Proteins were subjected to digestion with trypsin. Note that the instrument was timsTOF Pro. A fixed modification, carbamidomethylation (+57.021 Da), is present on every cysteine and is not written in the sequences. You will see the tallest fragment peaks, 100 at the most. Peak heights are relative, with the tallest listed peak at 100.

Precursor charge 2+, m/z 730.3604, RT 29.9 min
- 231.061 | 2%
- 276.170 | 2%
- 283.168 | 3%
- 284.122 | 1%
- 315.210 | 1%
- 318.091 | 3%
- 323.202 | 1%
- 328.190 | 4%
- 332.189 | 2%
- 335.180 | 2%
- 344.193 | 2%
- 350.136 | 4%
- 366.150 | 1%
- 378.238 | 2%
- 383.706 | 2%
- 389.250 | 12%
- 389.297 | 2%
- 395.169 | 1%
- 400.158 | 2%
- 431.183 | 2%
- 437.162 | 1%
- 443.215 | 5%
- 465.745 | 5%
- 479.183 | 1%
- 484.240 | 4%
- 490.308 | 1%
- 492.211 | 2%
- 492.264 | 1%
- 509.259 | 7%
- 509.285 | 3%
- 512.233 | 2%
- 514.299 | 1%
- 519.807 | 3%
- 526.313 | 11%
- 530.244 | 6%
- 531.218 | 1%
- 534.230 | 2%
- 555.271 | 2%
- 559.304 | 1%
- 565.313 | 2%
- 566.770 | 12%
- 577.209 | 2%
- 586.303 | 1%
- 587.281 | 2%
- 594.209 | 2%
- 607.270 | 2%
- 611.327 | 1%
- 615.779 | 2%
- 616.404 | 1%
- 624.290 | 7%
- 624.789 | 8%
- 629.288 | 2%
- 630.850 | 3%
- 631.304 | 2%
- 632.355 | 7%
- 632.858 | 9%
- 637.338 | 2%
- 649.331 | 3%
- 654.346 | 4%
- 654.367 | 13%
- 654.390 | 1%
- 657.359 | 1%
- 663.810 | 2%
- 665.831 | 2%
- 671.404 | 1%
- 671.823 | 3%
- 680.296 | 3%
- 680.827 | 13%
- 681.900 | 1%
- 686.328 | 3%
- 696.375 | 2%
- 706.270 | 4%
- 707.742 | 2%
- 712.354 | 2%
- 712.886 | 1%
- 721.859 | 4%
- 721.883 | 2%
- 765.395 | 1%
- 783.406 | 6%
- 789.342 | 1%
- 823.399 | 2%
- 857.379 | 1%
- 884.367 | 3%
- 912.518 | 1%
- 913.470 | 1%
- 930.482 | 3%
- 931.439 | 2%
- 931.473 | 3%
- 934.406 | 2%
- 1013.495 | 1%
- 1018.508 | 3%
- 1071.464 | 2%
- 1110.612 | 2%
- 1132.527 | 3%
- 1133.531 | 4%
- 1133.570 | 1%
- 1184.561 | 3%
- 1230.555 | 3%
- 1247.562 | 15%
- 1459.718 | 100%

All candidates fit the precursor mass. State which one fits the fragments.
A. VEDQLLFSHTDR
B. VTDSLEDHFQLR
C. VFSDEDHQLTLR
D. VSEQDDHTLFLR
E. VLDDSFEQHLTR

E, VLDDSFEQHLTR. Counting the matched b and y ions gives 1 for A, 1 for B, 3 for C, 1 for D and 19 for E.

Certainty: 99%
Peak labels: 276.170 (y2), 389.250 (y3), 526.313 (y4), 654.367 (y5), 783.406 (y6), 930.482 (y7), 465.745 (y7++), 509.259 (y8++), 1132.527 (y9), 566.770 (y9++), 1247.562 (y10), 624.290 (y10++), 680.827 (y11++), 328.190 (b3), 443.215 (b4), 530.244 (b5), 934.406 (b8), 1071.464 (b9), 1184.561 (b10), 509.285 (y4-NH3), 637.338 (y5-NH3), 765.395 (y6-H2O), 913.470 (y7-NH3), 1230.555 (y10-NH3), 615.779 (y10-NH3++), 671.823 (y11-H2O++), 512.233 (b5-H2O), 721.859 (precursor-NH3++), 1459.718 (precursor), 318.091 (internal DDS), 350.136 (internal DSF), 395.169 (internal EQH), 492.211 (internal SFEQ), 624.789 (y10++ isotope)